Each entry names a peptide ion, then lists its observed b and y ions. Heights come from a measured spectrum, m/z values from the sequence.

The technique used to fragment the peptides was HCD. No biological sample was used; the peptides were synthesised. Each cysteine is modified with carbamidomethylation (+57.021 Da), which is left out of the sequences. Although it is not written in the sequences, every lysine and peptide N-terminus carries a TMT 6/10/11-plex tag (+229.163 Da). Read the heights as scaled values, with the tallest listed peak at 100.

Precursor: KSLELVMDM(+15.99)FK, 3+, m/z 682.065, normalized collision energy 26
#1 294.218[2] b1++
#2 335.693[3] y3++
#3 376.276[22] y1+
#4 393.207[4] y4++
#5 394.276[7] b3++
#6 458.727[13] y5++
#7 458.797[22] b4++
#8 508.261[4] y6++
#9 515.339[38] b5++
#10 523.344[21] y2+
#11 564.873[100] b6++
#12 630.393[53] b7++
#13 670.380[24] y3+
#14 687.907[68] b8++
#15 761.425[21] b9++
#16 785.406[24] y4+
#17 834.959[11] b10++
#18 916.447[30] y5+
#19 1015.515[8] y6+
#20 1128.739[8] b6+
#21 1259.780[3] b7+
#22 1374.807[2] b8+

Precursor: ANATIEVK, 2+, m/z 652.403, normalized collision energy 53
#1 301.207[79] b1+
#2 376.276[44] y1+
#3 415.250[100] b2+
#4 475.344[21] y2+
#5 486.287[65] b3+
#6 587.335[53] b4+
#7 604.387[10] y3+
#8 700.419[9] b5+
#9 717.471[3] y4+
#10 829.462[7] b6+

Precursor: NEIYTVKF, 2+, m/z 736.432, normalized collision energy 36
#1 344.213[34] b1+
#2 473.256[100] b2+
#3 523.344[57] y2+
#4 586.340[65] b3+
#5 622.413[25] y3+
#6 653.892[34] b7++
#7 723.460[37] y4+
#8 749.403[47] b4+
#9 850.451[44] b5+
#10 886.524[42] y5+
#11 949.519[23] b6+
#12 999.608[17] y6+
#13 1128.650[10] y7+

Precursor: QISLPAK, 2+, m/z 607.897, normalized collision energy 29
#1 358.229[56] b1+
#2 376.276[14] y1+
#3 471.313[39] b2+
#4 544.366[100] y3+
#5 558.345[31] b3+
#6 657.450[21] y4+
#7 671.429[61] b4+
#8 744.482[51] y5+
#9 839.519[3] b6+
#10 857.566[52] y6+

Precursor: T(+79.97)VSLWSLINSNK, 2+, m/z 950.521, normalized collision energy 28
#1 376.276[48] y1+
#2 411.184[98] b1+
#3 490.319[25] y2+
#4 510.253[33] b2+
#5 577.351[40] y3+
#6 597.285[21] b3+
#7 691.394[89] y4+
#8 710.369[50] b4+
#9 804.478[62] y5+
#10 896.448[59] b5+
#11 917.562[34] y6+
#12 1004.594[100] y7+
#13 1096.564[13] b7+
#14 1190.673[96] y8+
#15 1209.648[23] b8+
#16 1303.757[39] y9+
#17 1323.691[12] b9+
#18 1390.789[57] y10+
#19 1489.858[56] y11+
#20 1524.766[14] b11+